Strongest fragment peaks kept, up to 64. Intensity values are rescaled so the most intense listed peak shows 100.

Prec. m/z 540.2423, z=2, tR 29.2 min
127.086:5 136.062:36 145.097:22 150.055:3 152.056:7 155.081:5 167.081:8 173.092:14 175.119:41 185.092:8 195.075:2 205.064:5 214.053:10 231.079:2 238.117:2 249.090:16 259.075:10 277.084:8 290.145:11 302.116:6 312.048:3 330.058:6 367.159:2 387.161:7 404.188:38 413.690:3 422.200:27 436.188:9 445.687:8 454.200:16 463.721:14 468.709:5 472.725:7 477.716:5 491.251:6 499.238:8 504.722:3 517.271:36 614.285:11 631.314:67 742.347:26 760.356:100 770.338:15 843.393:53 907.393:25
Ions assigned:
y_1+	175.119
y_2+	290.145
y_3+	404.188
y_4+	517.271
y_5+	631.314
y_6+	760.356
y_7+	907.393
y_7++	454.200
y_8++	504.722
b_2+	173.092
y_3-NH3+	387.161
y_5-NH3+	614.285
y_6-H2O+	742.347
y_7-CH4SO+	843.393
y_7-CH4SO++	422.200
y_7-NH3++	445.687
y_8-CH4SO++	472.725
b_2-H2O+	155.081
b_3-H2O+	302.116
a_2+	145.097
int TM(ox)-H2O	231.079
int TM(ox)	249.090
int M(ox)Q(deam)	277.084
Peptide: ATM(ox)Q(deam)NLNDR (prob. 99%)
Modifications: oxidation on M3 and deamidation on Q4; Precursor mass error: -1.2 ppm; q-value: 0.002; Measured neutral mass: 1078.470 Da

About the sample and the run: The sample analysed here came from Homo sapiens. Conditions of this sample: material: cancer cell line. The protease used was trypsin. What were the spectra measured on? Q Exactive Plus.